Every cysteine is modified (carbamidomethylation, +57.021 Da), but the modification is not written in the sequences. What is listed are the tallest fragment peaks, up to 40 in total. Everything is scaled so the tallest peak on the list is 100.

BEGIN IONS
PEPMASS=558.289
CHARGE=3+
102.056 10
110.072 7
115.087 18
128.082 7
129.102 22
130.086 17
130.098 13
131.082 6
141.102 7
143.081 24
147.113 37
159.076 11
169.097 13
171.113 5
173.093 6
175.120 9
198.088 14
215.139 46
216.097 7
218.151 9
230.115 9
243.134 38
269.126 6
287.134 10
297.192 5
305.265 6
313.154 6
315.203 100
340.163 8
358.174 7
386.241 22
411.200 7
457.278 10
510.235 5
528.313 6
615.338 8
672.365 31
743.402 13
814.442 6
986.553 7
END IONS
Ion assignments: {"147.11": "y1 +K", "218.15": "y2 +A", "315.20": "y3 +P", "386.24": "y4 +A", "457.28": "y5 +A", "528.31": "y6 +A", "615.34": "y7 +S", "672.37": "y8 +G", "743.40": "y9 +A", "814.44": "y10 +A", "243.13": "b2 +IE", "129.10": "y1-H2O", "130.09": "y1-NH3", "297.19": "y3-H2O", "215.14": "a2", "115.09": "int. AA-CO", "131.08": "int. SA-CO", "141.10": "int. AP-CO", "143.08": "int. AA", "159.08": "int. SA", "169.10": "int. AP", "173.09": "int. TA", "198.09": "int. NT-H2O", "216.10": "int. NT", "230.12": "int. SAA", "269.13": "int. ANT-H2O", "287.13": "int. ANT", "358.17": "int. AANT", "102.06": "imm E"}
Proposed peptide: IESAANTTAAAGSAAAPAK
Reliability: almost certain
Other candidates: n/a
Molecular formula: C69H117N21O27
Calculated mass: 1671.8428 Da
Bonds covered: 11 of 18
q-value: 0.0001
Protein: Hypothetical lipoprotein (H16_B2304, Q0JYT8)
Neutral mass: 1671.845 Da

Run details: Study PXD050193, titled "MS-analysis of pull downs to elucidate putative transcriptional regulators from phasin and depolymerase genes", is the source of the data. In terms of species, the sample is from Cupriavidus necator H16. Experimental condition: strain: Re2058/pCB113 (derived from H16); material: promoter pull-down eluate from crude protein extract; medium: mineral salts medium with canola oil and urea; treatment: promoter DNA pull-down. Digestion enzyme: trypsin. Instrument used: Q Exactive HF. Charge deconvolution was applied to those fragments whose charge was readable.